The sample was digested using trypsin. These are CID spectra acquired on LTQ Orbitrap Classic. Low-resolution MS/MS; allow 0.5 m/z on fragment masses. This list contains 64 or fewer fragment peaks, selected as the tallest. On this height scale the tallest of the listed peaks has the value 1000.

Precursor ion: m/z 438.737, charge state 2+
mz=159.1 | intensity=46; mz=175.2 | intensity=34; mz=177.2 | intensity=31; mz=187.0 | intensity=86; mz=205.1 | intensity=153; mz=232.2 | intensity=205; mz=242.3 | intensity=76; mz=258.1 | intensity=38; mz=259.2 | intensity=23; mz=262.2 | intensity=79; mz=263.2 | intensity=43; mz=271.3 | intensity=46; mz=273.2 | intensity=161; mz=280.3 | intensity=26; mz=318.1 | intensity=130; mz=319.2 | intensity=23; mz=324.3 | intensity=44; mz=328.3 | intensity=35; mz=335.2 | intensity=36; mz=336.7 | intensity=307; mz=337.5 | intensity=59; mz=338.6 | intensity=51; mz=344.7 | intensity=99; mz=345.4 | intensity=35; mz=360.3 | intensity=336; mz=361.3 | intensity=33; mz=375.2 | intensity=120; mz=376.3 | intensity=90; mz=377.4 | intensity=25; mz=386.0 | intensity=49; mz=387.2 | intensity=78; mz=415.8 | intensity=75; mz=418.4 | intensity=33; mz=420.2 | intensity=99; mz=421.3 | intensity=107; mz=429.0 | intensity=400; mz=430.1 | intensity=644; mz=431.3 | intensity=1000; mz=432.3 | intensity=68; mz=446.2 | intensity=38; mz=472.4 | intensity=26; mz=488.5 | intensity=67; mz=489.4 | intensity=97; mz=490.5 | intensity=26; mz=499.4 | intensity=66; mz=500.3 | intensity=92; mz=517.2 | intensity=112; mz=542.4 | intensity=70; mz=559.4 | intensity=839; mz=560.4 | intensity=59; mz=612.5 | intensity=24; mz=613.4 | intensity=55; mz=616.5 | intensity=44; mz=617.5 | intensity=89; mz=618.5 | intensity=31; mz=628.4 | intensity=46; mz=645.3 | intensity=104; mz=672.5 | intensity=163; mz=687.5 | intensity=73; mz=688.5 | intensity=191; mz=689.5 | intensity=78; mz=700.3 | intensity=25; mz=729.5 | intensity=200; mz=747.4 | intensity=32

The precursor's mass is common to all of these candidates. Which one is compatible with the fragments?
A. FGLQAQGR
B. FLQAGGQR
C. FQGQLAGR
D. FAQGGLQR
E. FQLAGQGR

A, peptide FGLQAQGR. Matched fragment ions of the b and y series: 14 for A, 6 for B, 5 for C, 3 for D and 7 for E.

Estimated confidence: high, 99%
Fragment matches: [(175.2, "y1"), (177.2, "a2"), (187.0, "b2-H2O"), (205.1, "b2"), (232.2, "y2"), (318.1, "b3"), (336.7, "y6++"), (360.3, "y3"), (361.3, "y3 isotope"), (430.1, "prec-H2O++"), (431.3, "y4"), (432.3, "y4 isotope"), (446.2, "b4"), (499.4, "b5-H2O"), (500.3, "b5-NH3"), (517.2, "b5"), (542.4, "y5-NH3"), (559.4, "y5"), (560.4, "y5 isotope"), (628.4, "b6-NH3"), (645.3, "b6"), (672.5, "y6"), (729.5, "y7")]